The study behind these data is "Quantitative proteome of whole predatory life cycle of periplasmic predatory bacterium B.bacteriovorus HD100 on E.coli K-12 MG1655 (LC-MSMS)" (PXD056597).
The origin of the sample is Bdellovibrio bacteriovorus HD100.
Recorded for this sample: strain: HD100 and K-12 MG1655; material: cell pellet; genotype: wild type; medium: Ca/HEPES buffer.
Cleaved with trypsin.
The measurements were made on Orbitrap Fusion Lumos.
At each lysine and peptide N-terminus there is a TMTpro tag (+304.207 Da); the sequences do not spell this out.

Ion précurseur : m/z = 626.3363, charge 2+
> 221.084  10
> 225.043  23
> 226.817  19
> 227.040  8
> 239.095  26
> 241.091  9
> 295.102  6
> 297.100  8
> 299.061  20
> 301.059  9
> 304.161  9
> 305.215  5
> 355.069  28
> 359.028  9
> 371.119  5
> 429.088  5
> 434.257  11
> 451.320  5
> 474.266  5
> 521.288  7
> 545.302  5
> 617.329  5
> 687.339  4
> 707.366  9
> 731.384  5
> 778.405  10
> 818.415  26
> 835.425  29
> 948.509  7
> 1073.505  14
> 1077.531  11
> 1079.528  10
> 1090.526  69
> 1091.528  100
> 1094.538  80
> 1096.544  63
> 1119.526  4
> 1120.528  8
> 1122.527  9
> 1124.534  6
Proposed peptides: {"ESWAGIER": 0.99}
Formula: C49[13C]7H87N13[15N]2O17
Monoisotopic mass: 1250.6580 Da
Organism: Bdellovibrio bacteriovorus
Residues whose order the peaks leave open: E7-R8
Identified fragments: y2 = 304.161 | y4 = 474.266 | y5 = 545.302 | y6 = 731.384 | y7 = 818.415 | b1 = 434.257 | b2 = 521.288 | b3 = 707.366 | b4 = 778.405 | b5 = 835.425 | b6 = 948.509 | prec-H2O(2+) = 617.329 | whole tag = 305.215